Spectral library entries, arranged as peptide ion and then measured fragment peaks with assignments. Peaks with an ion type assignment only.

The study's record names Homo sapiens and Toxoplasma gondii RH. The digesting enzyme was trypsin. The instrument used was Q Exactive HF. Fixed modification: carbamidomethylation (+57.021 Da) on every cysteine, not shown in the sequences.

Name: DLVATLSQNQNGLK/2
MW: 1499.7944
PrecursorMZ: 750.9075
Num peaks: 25
129.10 26 y1-18
147.11 22 y1
171.11 13 int(VA)
201.12 136 a2
229.12 155 b2
254.15 19 int(VAT-18)
272.16 14 int(VAT)
285.16 17 int(NGL)
317.22 19 y3
328.19 114 b3
399.22 29 b4
431.27 53 y4
482.26 60 b5-18
542.30 50 y5-17
559.32 48 y5
656.34 70 y6-17
673.36 193 y6
801.42 158 y7
888.46 999 y8
984.52 68 y9-17
1001.54 429 y9
1085.57 126 y10-17
1102.59 631 y10
1156.61 372 y11-17
1173.63 750 y11
Posterior probability: 0.99